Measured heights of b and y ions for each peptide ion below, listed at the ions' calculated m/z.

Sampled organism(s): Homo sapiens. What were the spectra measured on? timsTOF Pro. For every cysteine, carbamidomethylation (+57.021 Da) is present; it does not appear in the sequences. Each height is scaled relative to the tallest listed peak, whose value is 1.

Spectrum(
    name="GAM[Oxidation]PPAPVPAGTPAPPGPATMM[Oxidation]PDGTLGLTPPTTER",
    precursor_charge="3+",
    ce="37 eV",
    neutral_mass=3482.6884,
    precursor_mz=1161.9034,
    mz=np.array([276.101,405.209,470.207,541.244,700.362,727.878,737.365,801.396,801.410,834.418,917.440,962.476,971.516,1001.485,1063.524,1078.522,1084.600,1127.048,1162.567,1231.614,1290.128,1328.667,1374.173,1454.749]),
    intensity=np.array([0.28,0.75,0.68,0.92,1.00,0.70,0.89,0.51,0.57,0.32,0.66,0.66,0.27,0.64,0.56,0.30,0.23,0.27,0.94,0.48,0.39,0.22,0.36,0.08]),
    ion=["b3","y3","b5","b6","y6","y14^2","b8","y15^2","y7","b9","y17^2","b11","y9","y19^2","b12","y21^2","y10","y22^2","y23^2","b14","y26^2","b15","y28^2","y14"]
)

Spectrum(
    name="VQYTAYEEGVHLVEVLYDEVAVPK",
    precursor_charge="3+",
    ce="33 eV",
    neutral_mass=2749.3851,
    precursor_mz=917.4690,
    mz=np.array([228.134,244.166,343.234,391.198,414.271,492.245,513.340,517.282,563.282,566.816,631.337,642.382,695.836,726.346,745.370,757.409,805.943,809.891,859.425,883.988,915.967,920.472,948.509,984.431,1013.031,1033.556,1094.562,1119.534,1130.081,1132.625,1140.521,1169.068,1180.605,1204.586,1254.121,1262.136,1277.580,1360.736]),
    intensity=np.array([0.78,0.55,0.92,0.47,0.50,0.68,0.21,0.66,0.38,0.39,0.50,0.43,0.54,0.42,0.29,0.39,0.42,0.70,0.48,0.37,0.41,0.52,0.22,0.29,1.00,0.04,0.45,0.50,0.47,0.09,0.23,0.44,0.46,0.37,0.34,0.57,0.17,0.19]),
    ion=["b2","y2","y3","b3","y4","b4","y5","y9^2","b5","y10^2","y11^2","y6","b12^2","b6","b13^2","y7","y14^2","b14^2","b15^2","y16^2","b16^2","y8","y17^2","b8","y18^2","y9","y19^2","b19^2","y20^2","y10","b10","b20^2","y21^2","b21^2","b22^2","y22^2","b11","y12"]
)

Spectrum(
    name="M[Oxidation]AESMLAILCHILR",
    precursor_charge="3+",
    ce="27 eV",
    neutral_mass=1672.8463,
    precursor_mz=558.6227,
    mz=np.array([348.122,401.287,462.776,498.295,538.346,554.837,566.195,620.357,663.873,679.279,698.377,728.394,763.913,811.461,924.545,995.582,1108.666]),
    intensity=np.array([0.61,1.00,0.43,0.63,0.92,0.65,0.51,0.36,0.40,0.58,0.80,0.61,0.60,0.77,0.48,0.56,0.91]),
    ion=["b3","y3","y7^2","y8^2","y4","y9^2","b5","y10^2","y11^2","b6","y5","y12^2","y13^2","y6","y7","y8","y9"]
)

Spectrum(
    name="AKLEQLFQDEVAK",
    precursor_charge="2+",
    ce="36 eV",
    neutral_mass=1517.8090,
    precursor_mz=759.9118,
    mz=np.array([218.150,313.223,317.218,442.266,446.261,561.288,570.325,683.409,689.346,830.477,836.415,949.499,958.536,1073.563,1077.557,1202.605,1206.600,1301.674,1319.684,1372.711]),
    intensity=np.array([0.53,0.36,0.36,0.19,0.57,0.67,0.78,0.33,1.00,0.30,0.67,0.66,0.34,0.20,0.54,0.17,0.29,0.20,0.32,0.36]),
    ion=["y2","b3","y3","b4","y4","y5","b5","b6","y6","b7","y7","y8","b8","b9","y9","b10","y10","b11","y11","b12"]
)

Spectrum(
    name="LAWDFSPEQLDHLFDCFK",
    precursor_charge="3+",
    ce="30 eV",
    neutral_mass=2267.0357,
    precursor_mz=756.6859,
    mz=np.array([371.208,486.235,541.242,569.239,597.784,633.303,716.307,726.335,774.861,776.875,818.377,891.911,949.425,966.450,1042.465,1077.983,1081.477]),
    intensity=np.array([0.57,0.26,1.00,0.38,0.60,0.68,0.53,0.72,0.82,0.84,0.71,0.68,0.85,0.41,0.92,0.59,0.40]),
    ion=["b3","b4","y8^2","y4","y9^2","b5","y5","y11^2","y12^2","b13^2","y13^2","y14^2","y15^2","y7","y16^2","y17^2","y8"]
)